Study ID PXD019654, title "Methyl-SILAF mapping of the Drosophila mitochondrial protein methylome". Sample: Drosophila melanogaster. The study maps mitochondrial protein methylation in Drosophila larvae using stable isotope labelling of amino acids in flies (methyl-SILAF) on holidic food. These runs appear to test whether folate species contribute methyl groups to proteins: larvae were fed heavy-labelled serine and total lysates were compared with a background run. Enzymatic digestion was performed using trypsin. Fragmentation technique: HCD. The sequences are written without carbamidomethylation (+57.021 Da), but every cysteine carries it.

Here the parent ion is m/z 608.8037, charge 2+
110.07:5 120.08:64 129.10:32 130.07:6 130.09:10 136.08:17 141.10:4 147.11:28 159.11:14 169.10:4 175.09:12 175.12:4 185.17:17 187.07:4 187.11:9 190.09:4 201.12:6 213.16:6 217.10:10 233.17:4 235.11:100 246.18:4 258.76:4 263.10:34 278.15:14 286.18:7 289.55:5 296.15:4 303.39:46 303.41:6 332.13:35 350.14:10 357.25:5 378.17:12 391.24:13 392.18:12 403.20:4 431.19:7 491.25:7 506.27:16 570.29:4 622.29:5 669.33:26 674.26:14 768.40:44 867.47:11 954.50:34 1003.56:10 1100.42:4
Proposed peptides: {"DFSVVYDLMK": 0.99}
Modifications: none
Chemical formula: C56H85N11O17S
Share of listed intensity explained: 74%
Bonds covered: 8 of 9
Measured neutral mass: 1215.593 Da
Stretches of unproven order: D1-F2
Assigned peaks: 147.11 -> y1 | 278.15 -> y2 | 391.24 -> y3 | 506.27 -> y4 | 669.33 -> y5 | 768.40 -> y6 | 867.47 -> y7 | 954.50 -> y8 | 263.10 -> b2 | 350.14 -> b3 | 129.10 -> y1-H2O | 130.09 -> y1-NH3 | 332.13 -> b3-H2O | 431.19 -> b4-H2O | 235.11 -> a2 | 159.11 -> int(SV-CO) | 169.10 -> int(SV-H2O) | 187.11 -> int(SV) | 286.18 -> int(SVV) | 378.17 -> int(VYD) | 392.18 -> int(YDL) | 491.25 -> int(VYDL) | 120.08 -> imm F | 136.08 -> imm Y